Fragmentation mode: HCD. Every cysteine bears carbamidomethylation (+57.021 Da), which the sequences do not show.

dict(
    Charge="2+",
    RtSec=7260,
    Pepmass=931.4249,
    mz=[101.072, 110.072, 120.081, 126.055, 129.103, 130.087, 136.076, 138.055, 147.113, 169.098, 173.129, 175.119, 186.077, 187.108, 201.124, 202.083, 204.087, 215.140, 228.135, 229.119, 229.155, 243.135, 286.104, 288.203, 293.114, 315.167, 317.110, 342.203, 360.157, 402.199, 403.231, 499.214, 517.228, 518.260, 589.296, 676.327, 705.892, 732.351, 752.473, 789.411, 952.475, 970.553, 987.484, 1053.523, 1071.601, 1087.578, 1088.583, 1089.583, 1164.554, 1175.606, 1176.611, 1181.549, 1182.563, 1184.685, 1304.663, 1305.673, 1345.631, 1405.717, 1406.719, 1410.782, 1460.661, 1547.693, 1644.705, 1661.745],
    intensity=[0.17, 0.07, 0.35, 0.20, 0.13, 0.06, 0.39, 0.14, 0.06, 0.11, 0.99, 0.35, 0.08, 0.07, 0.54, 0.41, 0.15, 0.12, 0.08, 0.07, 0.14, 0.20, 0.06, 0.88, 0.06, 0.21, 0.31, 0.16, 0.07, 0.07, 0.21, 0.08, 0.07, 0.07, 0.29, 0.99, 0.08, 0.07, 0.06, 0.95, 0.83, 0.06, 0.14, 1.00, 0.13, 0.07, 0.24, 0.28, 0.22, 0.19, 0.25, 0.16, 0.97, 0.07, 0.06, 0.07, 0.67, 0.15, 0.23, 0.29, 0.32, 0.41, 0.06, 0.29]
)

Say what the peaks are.
* 175.119 = y1 +R
* 288.203 = y2 +L
* 403.231 = y3 +D
* 518.260 = y4 +D
* 589.296 = y5 +A
* 676.327 = y6 +S
* 789.411 = y7 +L
* 952.475 = y8 +Y
* 1053.523 = y9 +T
* 1182.563 = y10 +E
* 1345.631 = y11 +Y
* 1460.661 = y12 +D
* 1547.693 = y13 +S
* 1661.745 = y14 +N
* 201.124 = b2 +SI
* 315.167 = b3 +N
* 402.199 = b4 +S
* 517.228 = b5 +D
* 1164.554 = y10-H2O
* 1644.705 = y14-NH3
* 499.214 = b5-H2O
* 173.129 = a2
* 202.083 = NS internal
* 228.135 = IN internal
* 229.119 = DL internal
* 293.114 = YE internal
* 317.110 = NSD internal
* 136.076 = immonium Y

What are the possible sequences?
SINSDYETYLSADDLR (99%)

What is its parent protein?
Serine/threonine-protein phosphatase 2A 55 kDa regulatory subunit B alpha isoform (PPP2R2A, P63151), residues 184 to 199.